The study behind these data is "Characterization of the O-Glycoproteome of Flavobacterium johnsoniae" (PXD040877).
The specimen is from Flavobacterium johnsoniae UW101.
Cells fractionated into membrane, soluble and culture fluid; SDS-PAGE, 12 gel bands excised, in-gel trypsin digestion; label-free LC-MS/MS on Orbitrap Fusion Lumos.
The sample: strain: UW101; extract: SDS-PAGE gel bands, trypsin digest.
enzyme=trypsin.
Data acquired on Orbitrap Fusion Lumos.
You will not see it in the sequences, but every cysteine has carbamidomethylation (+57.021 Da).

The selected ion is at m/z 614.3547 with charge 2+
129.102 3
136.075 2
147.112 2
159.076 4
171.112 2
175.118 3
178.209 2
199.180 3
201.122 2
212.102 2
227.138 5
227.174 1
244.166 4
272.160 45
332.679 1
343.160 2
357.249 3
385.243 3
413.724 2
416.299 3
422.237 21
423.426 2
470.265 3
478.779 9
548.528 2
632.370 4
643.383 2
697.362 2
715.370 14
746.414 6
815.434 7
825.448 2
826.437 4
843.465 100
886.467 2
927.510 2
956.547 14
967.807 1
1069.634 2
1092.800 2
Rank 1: TGILPNSELRK, probability 99%
Mods: none; Precursor mass error: -2.8 ppm; Intensity explained: 82%; From protein: SusC-like TonB-dependent receptor (Fjoh_0403, A5FMY7); Location: 388-398; Organism: Flavobacterium johnsoniae
Assignments: 843.465 [y7], 272.160 [b3], 422.237 [y7 2+], 956.547 [y8], 478.779 [y8 2+], 746.414 [y6], 632.370 [y5], 826.437 [y7-NH3], 159.076 [b2], 244.166 [a3], 199.180 [IL-CO internal], 357.249 [a4], 470.265 [y8-NH3 2+], 129.102 [y1-H2O], 416.299 [y3], 385.243 [b4], 212.102 [PN internal], 825.448 [y7-H2O], 697.362 [PNSELR internal], 147.112 [y1], 1069.634 [y9], 171.112 [GI internal], 413.724 [y7-NH3 2+], 227.174 [IL internal]